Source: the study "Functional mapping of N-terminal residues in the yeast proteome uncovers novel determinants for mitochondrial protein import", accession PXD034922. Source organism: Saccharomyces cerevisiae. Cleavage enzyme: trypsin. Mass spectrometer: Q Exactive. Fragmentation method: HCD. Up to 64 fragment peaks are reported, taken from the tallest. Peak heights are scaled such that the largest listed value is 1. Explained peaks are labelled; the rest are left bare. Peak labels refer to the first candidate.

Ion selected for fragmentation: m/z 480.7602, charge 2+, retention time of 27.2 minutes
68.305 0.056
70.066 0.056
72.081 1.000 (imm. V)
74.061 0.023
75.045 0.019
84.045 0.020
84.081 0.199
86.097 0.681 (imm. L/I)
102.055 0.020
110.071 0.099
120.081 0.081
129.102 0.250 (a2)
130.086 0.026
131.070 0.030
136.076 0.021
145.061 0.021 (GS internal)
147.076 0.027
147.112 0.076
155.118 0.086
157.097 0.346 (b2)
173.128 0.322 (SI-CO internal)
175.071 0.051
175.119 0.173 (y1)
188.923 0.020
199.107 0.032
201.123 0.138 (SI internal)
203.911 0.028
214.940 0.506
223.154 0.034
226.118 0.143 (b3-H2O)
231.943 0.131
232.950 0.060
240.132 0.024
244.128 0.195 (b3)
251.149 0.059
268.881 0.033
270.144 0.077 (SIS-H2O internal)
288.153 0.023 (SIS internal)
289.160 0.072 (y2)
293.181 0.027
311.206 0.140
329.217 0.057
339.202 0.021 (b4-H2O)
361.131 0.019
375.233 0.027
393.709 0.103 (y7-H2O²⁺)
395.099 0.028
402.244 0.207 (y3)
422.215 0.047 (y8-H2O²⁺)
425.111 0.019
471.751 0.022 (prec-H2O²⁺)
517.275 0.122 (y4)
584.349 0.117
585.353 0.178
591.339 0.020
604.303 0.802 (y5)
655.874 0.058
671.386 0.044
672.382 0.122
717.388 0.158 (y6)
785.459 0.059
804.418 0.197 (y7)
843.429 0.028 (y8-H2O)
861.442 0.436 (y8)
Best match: VGSISDLNR
Reliability: near certain
Formula: C39H69N13O15
Explained intensity: 67%
Bond coverage: 8 of 8
Measured neutral mass: 959.506 Da
Order not fixed by the main ion series: none